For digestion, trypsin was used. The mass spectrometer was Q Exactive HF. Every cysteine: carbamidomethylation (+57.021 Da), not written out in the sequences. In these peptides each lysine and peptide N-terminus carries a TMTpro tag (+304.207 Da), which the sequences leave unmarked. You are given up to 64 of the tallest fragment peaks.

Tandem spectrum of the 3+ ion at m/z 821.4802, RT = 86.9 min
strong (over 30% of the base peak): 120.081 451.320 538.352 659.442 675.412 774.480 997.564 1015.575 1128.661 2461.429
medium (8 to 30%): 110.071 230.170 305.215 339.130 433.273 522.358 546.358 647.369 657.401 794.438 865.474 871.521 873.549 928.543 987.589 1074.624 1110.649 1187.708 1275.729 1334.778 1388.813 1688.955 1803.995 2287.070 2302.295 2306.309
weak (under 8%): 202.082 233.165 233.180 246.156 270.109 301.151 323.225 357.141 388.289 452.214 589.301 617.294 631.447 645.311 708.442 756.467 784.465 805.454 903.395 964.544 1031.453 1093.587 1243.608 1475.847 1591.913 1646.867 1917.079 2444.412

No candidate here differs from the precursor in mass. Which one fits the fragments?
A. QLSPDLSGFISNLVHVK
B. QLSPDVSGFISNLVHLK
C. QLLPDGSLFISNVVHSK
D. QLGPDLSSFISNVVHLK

Option C, QLLPDGSLFISNVVHSK. Tally of matched b and y ions: 5 for A, 5 for B, 23 for C and 6 for D.

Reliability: near certain, 99%
Assigned peaks: 451.320 y(1) | 538.352 y(2) | 675.412 y(3) | 774.480 y(4) | 873.549 y(5) | 987.589 y(6) | 1074.624 y(7) | 1187.708 y(8) | 1334.778 y(9) | 1591.913 y(12) | 1803.995 y(14) | 1917.079 y(15) | 433.273 b(1) | 546.358 b(2) | 659.442 b(3) | 871.521 b(5) | 928.543 b(6) | 1015.575 b(7) | 1128.661 b(8) | 1275.729 b(9) | 1388.813 b(10) | 1475.847 b(11) | 1688.955 b(13) | 657.401 y(3)-H2O | 756.467 y(4)-H2O | 997.564 b(7)-H2O | 1110.649 b(8)-H2O | 631.447 a(3) | 202.082 int SN | 270.109 int PDG | 301.151 int SNV | 357.141 int PDGS | 617.294 int PDGSLF | 110.071 immonium H | 120.081 immonium F | 305.215 cleaved tag